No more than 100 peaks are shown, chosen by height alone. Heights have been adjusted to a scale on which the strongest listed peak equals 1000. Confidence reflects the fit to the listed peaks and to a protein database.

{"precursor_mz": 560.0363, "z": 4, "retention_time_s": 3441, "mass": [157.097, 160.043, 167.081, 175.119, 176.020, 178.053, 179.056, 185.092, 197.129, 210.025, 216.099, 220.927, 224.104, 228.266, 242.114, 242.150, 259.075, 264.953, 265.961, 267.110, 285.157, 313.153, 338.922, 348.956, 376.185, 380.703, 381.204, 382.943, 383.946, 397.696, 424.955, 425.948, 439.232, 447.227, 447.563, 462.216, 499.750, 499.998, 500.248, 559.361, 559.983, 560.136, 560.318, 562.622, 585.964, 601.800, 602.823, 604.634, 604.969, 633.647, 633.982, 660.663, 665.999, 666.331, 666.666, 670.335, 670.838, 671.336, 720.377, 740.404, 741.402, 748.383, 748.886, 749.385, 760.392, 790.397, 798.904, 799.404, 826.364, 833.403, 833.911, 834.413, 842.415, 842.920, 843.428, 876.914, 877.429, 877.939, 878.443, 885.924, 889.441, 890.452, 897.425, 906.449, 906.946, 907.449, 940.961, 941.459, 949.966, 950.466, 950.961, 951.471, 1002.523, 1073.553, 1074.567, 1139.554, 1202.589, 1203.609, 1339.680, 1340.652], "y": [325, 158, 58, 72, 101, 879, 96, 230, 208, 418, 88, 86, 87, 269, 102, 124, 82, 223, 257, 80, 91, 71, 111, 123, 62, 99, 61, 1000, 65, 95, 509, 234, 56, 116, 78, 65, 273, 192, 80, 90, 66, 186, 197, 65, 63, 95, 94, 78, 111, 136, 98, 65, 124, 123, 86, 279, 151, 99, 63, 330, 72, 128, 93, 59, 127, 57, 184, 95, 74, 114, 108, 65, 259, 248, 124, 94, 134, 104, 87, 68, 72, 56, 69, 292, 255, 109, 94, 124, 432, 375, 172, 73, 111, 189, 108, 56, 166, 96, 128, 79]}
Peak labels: [(216.099, "int(SGA)"), (224.104, "int(PSG-H2O)"), (242.114, "int(PSG)"), (242.150, "b3"), (313.153, "int(PSGA)"), (376.185, "y3"), (380.703, "y6^2+"), (381.204, "y6^2+ isotope"), (447.227, "y11^3+"), (447.563, "y11^3+ isotope"), (499.750, "y19^4+"), (499.998, "y19^4+ isotope"), (500.248, "y19^4+ 2nd isotope"), (601.800, "y10^2+"), (604.634, "y17^3+"), (604.969, "y17^3+ isotope"), (633.647, "y18^3+"), (633.982, "y18^3+ isotope"), (665.999, "y19^3+"), (666.331, "y19^3+ isotope"), (666.666, "y19^3+ 2nd isotope"), (670.335, "y11^2+"), (670.838, "y11^2+ isotope"), (671.336, "y11^2+ 2nd isotope"), (748.383, "y13^2+"), (748.886, "y13^2+ isotope"), (749.385, "y13^2+ 2nd isotope"), (760.392, "y6"), (790.397, "y14-NH3^2+"), (798.904, "y14^2+"), (799.404, "y14^2+ isotope"), (833.403, "y15-H2O^2+"), (833.911, "y15-H2O^2+ isotope"), (834.413, "y15-H2O^2+ 2nd isotope"), (842.415, "y15^2+"), (842.920, "y15^2+ isotope"), (843.428, "y15^2+ 2nd isotope"), (889.441, "y7"), (890.452, "y7 isotope"), (906.449, "y17^2+"), (906.946, "y17^2+ isotope"), (907.449, "y17^2+ 2nd isotope"), (940.961, "y18-H2O^2+"), (941.459, "y18-NH3^2+"), (949.966, "y18^2+"), (950.466, "y18^2+ isotope"), (950.961, "y18^2+ 2nd isotope"), (951.471, "y18^2+ 3rd isotope"), (1002.523, "y8"), (1073.553, "y9"), (1202.589, "y10"), (1339.680, "y11")]
Assignment: AAVPSGASTGVHEALELRDNDK - 99%
Mods: none | Theoretical neutral mass: 2236.1084 Da | Matched intensity: 47% | Bonds covered: 13 of 21 | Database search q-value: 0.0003 | Stretches of unproven order: A1-V3, G6-A7, G10-V11, L17-D19, N20-K22

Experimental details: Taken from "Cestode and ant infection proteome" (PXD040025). Biological source: Temnothorax nylanderi. For digestion, trypsin was used. The mass spectrometer used was Q Exactive HF, with HCD as the fragmentation method.